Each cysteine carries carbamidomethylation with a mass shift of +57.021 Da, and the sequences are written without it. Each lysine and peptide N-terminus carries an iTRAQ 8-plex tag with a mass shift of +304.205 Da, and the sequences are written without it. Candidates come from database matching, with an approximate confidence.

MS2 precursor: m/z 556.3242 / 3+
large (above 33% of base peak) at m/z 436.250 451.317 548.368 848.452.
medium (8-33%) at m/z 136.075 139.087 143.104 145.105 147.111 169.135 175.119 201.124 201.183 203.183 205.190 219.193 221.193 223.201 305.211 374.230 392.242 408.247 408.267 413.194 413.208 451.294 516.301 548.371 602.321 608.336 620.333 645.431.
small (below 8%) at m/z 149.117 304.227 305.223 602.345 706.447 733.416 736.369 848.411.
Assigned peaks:
451.317,y1
548.371,y2
706.447,y4
436.250,b1
620.333,b3
733.416,b4
848.452,b5
602.321,b3-H2O
305.211,cleaved tag
Candidate sequences:
  MPSLDISAPK, 99%
PTMs: only the fixed ones
Monoisotopic mass: 1665.9585 Da
Error: -4.6 ppm
Explained intensity: 41%
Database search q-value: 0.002
From protein: AHNAK nucleoprotein (AHNAK, A0ABI8ARF9)
Residues: 4816-4825
Protein's organism: Felis catus

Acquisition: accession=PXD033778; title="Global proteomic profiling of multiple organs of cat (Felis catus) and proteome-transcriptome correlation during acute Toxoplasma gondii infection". The specimen is from Felis catus. Enzyme used for proteolysis: trypsin. MS/MS acquired on TripleTOF 5600.